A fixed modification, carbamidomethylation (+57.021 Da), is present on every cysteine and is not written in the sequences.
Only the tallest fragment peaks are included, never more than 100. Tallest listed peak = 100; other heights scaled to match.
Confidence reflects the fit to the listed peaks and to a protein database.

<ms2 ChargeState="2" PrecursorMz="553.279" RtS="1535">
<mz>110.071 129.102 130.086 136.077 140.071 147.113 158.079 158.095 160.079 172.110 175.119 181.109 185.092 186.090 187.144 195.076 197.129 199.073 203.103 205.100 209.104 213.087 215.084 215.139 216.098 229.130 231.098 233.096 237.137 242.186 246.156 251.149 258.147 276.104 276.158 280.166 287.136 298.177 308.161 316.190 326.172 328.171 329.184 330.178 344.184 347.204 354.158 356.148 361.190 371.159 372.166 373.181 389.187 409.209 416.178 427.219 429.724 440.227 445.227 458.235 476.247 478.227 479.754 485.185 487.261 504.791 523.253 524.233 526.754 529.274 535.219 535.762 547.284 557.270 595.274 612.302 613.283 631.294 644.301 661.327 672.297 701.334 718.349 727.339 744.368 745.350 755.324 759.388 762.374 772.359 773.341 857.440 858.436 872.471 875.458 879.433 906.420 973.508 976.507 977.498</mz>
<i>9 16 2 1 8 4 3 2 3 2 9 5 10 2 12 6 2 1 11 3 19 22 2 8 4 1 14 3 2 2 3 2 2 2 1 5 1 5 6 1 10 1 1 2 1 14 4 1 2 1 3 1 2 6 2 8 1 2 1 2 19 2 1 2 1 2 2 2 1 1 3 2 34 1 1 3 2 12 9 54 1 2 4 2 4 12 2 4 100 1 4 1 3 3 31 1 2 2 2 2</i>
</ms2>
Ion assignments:
175.119  y1+
246.156  y2+
347.204  y3+
476.247  y4+
547.284  y5+
661.327  y6+
762.374  y7+
875.458  y8+
976.507  y9+
231.098  b2+
344.184  b3+
445.227  b4+
158.095  y1-NH3+
229.130  y2-NH3+
330.178  y3-NH3+
458.235  y4-H2O+
529.274  y5-H2O+
644.301  y6-NH3+
744.368  y7-H2O+
745.350  y7-NH3+
373.181  y7-NH3++
858.436  y8-NH3+
429.724  y8-NH3++
479.754  y9-H2O++
213.087  b2-H2O+
326.172  b3-H2O+
427.219  b4-H2O+
612.302  b6-H2O+
613.283  b6-NH3+
203.103  a2+
316.190  a3+
186.090  internal-NA
187.144  internal-TI-CO
197.129  internal-TI-H2O
215.139  internal-TI
216.098  internal-TN
287.136  internal-TNA
329.184  internal-ITN
416.178  internal-TNAE
Best candidate: ETITNAETAR, 99%
Modified residues: none
Chemical formula: C44H76N14O19
Calculated mass: 1104.5411 Da
Cleavages seen: 9 of 9
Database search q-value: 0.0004
Observed mass: 1104.543 Da
Peptide ends: one end was not made by the enzyme
Residues whose order the peaks leave open: none

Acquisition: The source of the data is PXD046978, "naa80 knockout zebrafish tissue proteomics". The sample was taken from Danio rerio. Experimental condition: material: gut; genotype: wild type. The enzyme used for digestion was trypsin. For these measurements the instrument was Orbitrap Exploris 480 and fragmentation was done by HCD.